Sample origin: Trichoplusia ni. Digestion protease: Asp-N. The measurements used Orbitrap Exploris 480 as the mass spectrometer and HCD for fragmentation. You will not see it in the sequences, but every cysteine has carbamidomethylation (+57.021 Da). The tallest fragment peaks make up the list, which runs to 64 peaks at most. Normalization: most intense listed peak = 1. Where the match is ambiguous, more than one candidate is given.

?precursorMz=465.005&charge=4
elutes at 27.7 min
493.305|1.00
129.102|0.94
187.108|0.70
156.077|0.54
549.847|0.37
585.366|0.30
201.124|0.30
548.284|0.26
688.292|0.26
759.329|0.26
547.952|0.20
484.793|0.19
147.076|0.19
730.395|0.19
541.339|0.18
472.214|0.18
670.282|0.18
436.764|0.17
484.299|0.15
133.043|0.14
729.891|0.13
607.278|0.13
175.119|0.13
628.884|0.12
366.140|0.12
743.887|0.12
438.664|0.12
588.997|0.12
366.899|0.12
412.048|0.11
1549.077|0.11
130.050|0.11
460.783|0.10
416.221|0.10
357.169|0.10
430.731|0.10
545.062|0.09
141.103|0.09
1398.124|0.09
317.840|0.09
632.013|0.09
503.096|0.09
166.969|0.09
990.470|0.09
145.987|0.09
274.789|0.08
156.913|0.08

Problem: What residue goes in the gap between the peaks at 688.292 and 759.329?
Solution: It works out to 71.037, which fits alanine (A) (residue mass 71.037).

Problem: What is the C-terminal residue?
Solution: That is arginine (R).

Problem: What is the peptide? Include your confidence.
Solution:
- DRAEESAILEQKRRR (99%)

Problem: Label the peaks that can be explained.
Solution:
  493.305 y(7)++
  549.847 y(8)++
  585.366 y(9)++
  688.292 b(6)
  759.329 b(7)
  484.793 y(7)-NH3++
  541.339 y(8)-NH3++
  472.214 b(4)
  670.282 b(6)-H2O
  436.764 y(6)++
  484.299 y(7)-H2O++
  175.119 y(1)
  628.884 y(10)++
  366.899 y(8)+++

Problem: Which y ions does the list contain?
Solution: y1, y6, y7, y8, y9 and y10.